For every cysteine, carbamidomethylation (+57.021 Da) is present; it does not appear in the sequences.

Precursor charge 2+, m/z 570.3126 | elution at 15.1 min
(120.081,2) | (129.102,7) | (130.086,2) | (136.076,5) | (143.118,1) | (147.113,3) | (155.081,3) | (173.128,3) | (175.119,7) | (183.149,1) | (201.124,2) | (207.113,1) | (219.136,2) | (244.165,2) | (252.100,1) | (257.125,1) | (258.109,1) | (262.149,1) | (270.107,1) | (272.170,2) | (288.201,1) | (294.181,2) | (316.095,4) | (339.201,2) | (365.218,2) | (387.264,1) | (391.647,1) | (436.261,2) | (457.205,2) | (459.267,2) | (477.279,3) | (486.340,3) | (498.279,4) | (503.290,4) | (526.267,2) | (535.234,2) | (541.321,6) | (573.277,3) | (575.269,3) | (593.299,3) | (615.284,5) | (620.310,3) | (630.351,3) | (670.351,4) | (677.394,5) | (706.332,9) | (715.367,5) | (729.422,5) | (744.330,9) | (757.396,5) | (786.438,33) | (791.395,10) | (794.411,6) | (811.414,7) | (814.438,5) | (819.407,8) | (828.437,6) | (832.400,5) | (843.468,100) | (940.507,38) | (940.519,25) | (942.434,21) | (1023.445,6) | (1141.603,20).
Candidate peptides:
  GAAPGGGGEVVLR | 99%
Calculated mass: 1138.6095 Da | Error: +1.0 ppm | Share of listed intensity explained: 40% | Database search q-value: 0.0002 | Neutral mass: 1138.611 Da | Order not shown by the fragments: G1-A3, G7-E9
Peak annotations:
y1	175.119
y2	288.201
y7++	365.218
y3	387.264
y4	486.340
y7	729.422
y8	786.438
y9	843.468
y10	940.519

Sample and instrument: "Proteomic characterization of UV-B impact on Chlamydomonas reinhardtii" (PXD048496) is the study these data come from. organism=Chlamydomonas reinhardtii. Cleavage enzyme: trypsin. Mass spectrometer used: Q Exactive HF.